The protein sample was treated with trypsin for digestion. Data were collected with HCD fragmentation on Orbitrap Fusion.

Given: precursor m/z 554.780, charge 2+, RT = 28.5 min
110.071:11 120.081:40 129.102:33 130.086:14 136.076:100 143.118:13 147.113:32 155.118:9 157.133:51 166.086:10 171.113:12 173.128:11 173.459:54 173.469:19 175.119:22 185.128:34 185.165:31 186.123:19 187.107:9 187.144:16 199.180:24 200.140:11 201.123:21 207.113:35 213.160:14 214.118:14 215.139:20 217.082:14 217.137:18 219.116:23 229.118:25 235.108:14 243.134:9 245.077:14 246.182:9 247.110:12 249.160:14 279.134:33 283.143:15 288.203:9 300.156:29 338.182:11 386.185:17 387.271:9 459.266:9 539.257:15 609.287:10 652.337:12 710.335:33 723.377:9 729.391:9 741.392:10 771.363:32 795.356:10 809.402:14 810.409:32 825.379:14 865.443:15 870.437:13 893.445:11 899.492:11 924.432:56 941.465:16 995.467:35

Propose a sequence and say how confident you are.
  IADVTFDEAK | 0.99

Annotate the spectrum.
- 120.081: immonium F
- 129.102: y1-H2O
- 130.086: y1-NH3
- 147.113: y1
- 157.133: a2
- 185.128: b2
- 200.140: y2-H2O
- 201.123: y2-NH3
- 300.156: b3
- 609.287: y5
- 710.335: y6
- 809.402: y7
- 924.432: y8
- 995.467: y9

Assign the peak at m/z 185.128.
The ion b2 gives the peak at m/z 185.128; it corresponds to the first 2 residues (IA), charge 1+.

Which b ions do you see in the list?
b2 and b3.